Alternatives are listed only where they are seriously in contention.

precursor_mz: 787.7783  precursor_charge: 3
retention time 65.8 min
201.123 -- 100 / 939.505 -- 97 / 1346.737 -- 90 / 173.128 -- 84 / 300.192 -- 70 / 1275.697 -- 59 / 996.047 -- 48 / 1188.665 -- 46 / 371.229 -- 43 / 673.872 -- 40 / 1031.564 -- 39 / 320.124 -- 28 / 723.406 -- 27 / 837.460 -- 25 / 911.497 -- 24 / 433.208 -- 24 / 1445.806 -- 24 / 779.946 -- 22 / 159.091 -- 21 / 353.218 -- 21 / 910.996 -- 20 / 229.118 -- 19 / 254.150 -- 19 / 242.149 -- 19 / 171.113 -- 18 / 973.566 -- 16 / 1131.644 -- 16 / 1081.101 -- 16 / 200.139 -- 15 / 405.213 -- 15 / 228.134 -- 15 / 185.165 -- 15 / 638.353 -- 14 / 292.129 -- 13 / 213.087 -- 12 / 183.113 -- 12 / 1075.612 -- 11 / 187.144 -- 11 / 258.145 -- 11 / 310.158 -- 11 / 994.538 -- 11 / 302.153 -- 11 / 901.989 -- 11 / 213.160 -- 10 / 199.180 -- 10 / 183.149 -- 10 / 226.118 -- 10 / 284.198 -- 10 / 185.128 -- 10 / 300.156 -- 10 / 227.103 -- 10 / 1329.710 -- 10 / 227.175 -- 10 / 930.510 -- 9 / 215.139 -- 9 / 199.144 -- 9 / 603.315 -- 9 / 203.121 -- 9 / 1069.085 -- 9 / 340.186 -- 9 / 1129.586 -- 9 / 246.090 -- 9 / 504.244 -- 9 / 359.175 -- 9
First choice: SLVALGFDLVASGGTATSLRGAGLK
Chance of being right: 0.99
Also possible: none close
Mods: none
Molecular formula: C104H177N29O33
Theoretical neutral mass: 2360.3064 Da
Intensity explained: 77%
Bonds covered: 12 of 24
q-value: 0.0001
Protein's organism: Drosophila melanogaster
Observed mass: 2360.313 Da
Labelled peaks:
| m/z | ion |
|---|---|
| 171.113 | internal-VA |
| 173.128 | a2 |
| 183.113 | b2-H2O |
| 185.128 | internal-AL |
| 185.165 | internal-LV-CO |
| 201.123 | b2 |
| 213.160 | internal-LV |
| 229.118 | internal-DL |
| 242.149 | internal-ALG |
| 258.145 | internal-VAS |
| 284.198 | internal-LVA |
| 300.192 | b3 |
| 320.124 | internal-GFD |
| 353.218 | b4-H2O |
| 371.229 | b4 |
| 433.208 | internal-LGFD |
| 638.353 | y14++ |
| 673.872 | y15++ |
| 723.406 | y16++ |
| 779.946 | y17++ |
| 837.460 | y18++ |
| 901.989 | y19-H2O++ |
| 910.996 | y19++ |
| 911.497 | y19++ M+1 |
| 939.505 | y20++ |
| 996.047 | y21++ |
| 1031.564 | y22++ |
| 1081.101 | y23++ |
| 1131.644 | y12 |
| 1188.665 | y13 |
| 1275.697 | y14 |
| 1329.710 | y15-NH3 |
| 1346.737 | y15 |
| 1445.806 | y16 |

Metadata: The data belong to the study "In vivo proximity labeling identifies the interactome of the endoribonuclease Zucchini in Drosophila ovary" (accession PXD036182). The sample comes from Drosophila melanogaster. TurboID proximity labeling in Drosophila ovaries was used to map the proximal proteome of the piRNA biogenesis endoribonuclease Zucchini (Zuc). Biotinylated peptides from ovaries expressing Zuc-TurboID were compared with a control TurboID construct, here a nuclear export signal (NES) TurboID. Conditions of this sample: material: ovary; genotype: transgenic Zucchini-TurboID; treatment: bait: Zucchini-TurboID; extract: streptavidin-enriched biotinylated peptides. Protease for the digest: trypsin. The spectra come from Orbitrap Eclipse, and fragmentation was by HCD.